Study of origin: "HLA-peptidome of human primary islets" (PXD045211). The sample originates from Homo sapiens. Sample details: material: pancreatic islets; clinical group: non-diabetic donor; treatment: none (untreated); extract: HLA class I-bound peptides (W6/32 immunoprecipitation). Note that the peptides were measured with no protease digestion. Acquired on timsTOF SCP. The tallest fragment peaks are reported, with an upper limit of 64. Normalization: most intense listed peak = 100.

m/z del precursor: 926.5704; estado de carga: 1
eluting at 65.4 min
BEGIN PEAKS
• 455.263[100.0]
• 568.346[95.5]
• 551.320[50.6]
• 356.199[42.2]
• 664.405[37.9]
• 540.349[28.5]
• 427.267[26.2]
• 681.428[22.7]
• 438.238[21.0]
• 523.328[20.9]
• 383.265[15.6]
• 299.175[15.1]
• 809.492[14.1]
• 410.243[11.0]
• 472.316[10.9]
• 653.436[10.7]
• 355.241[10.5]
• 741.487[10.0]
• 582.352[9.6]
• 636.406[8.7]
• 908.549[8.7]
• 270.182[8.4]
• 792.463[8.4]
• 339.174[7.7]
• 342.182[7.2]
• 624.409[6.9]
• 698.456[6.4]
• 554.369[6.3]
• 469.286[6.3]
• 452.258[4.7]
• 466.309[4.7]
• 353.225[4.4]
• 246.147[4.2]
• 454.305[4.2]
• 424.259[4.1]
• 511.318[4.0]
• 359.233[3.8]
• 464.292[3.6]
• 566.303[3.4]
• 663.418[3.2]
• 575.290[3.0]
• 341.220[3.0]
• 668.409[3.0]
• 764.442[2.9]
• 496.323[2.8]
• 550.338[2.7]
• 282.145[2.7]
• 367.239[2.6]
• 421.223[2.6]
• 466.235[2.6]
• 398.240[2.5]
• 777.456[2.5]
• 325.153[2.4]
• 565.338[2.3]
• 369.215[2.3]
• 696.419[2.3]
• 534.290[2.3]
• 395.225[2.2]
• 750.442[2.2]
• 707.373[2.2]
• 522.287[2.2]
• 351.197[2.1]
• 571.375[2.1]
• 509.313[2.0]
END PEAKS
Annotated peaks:
246.15: y2
359.23: y3
472.32: y4
571.38: y5
741.49: y7
299.18: b3
356.20: b4
455.26: b5
568.35: b6
681.43: b7
809.49: b8
341.22: y3-H2O
454.31: y4-H2O
554.37: y5-NH3
339.17: b4-NH3
438.24: b5-NH3
550.34: b6-H2O
551.32: b6-NH3
663.42: b7-H2O
664.41: b7-NH3
792.46: b8-NH3
427.27: a5
540.35: a6
653.44: a7
908.55: precursor-H2O
270.18: int(LGV)
355.24: int(ILQ)
383.27: int(LGVI)
Sequence: NALGVILQV (99%)
Theoretical neutral mass: 925.5597 Da
Precursor mass error: +3.7 ppm
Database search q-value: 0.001
From protein: Superkiller complex protein 2 (SKIC2, Q15477)
Taxon: Homo sapiens